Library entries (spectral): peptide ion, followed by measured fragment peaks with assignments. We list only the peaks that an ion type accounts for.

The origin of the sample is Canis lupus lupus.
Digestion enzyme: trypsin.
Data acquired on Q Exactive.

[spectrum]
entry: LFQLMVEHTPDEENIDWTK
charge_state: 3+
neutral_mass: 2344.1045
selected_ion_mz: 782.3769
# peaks
1484.668  17% "y12"
1347.598  26% "y11"
1246.551  100% "y10"
1116.512  16% "y18 2+"
1042.979  26% "y17 2+"
1034.467  54% "y8"
978.956  22% "y16 2+"
922.412  36% "y15 2+"
913.405  19% "y15-H2O 2+"
847.881  19% "y14-H2O 2+"
776.390  16% "y6"
742.825  16% "y12 2+"
733.836  15% "y12-H2O 2+"
549.267  27% "y4"
434.238  34% "y3"
389.217  41% "b3"
261.158  36% "b2"
248.159  28% "y2"
233.164  92% "a2"
How sure: 0.99

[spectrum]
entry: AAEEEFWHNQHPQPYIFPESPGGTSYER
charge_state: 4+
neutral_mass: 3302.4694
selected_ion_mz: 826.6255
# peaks
1604.687  11% "b13"
1379.571  22% "b11"
1242.506  6% "b10"
1219.550  7% "b20 2+"
1210.544  7% "b20-H2O 2+"
1179.517  19% "y11"
1176.025  10% "b19 2+"
1082.466  13% "y10"
1064.466  15% "y10-H2O"
1063.479  64% "b17 2+ 13C"
1062.980  44% "b17 2+"
1000.417  10% "b8"
989.445  66% "b16 2+"
953.429  40% "y9"
933.402  45% "b15 2+ 13C"
932.900  33% "b15 2+"
866.396  100% "y8"
802.844  32% "b13 2+"
769.344  70% "y7"
712.321  23% "y6"
677.276  6% "b6"
655.300  10% "y5"
590.266  12% "y11 2+"
554.256  11% "y4"
530.208  7% "b5"
486.233  6% "int(PQPY)"
477.220  14% "y9 2+"
433.702  87% "y8 2+"
374.206  7% "int(PYI)"
314.132  23% "int(PES)"
296.123  6% "int(PES-H2O)"
277.117  6% "int(EF)"
261.123  8% "int(PY)"
245.126  6% "int(FP)"
227.101  24% "int(PE)"
How sure: 0.99

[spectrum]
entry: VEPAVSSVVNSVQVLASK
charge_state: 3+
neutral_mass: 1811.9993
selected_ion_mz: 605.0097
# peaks
1317.726  15% "y13"
1044.598  33% "y10"
945.535  96% "y9"
928.512  17% "y9-NH3"
927.527  11% "y9-H2O"
831.492  62% "y8"
769.414  18% "b8"
751.400  18% "b8-H2O"
744.461  38% "y7"
670.343  16% "b7"
652.324  22% "b7-H2O"
645.391  100% "y6"
628.364  28% "y6-NH3"
541.294  42% "int(PAVSSV)"
517.336  36% "y5"
496.275  15% "b5"
442.227  21% "int(PAVSS)"
418.265  39% "y4"
397.206  16% "b4"
355.197  40% "int(PAVS)"
305.181  39% "y3"
301.148  13% "int(VNS)"
268.164  51% "int(PAV)"
234.144  33% "y2"
229.117  64% "b2"
228.133  21% "int(VQ)"
214.117  17% "int(VN)"
201.123  85% "a2"
169.096  68% "int(PA)"
147.112  21% "y1"
141.102  22% "int(PA-CO)"
130.086  15% "y1-NH3"
129.102  23% "y1-H2O"
How sure: 0.99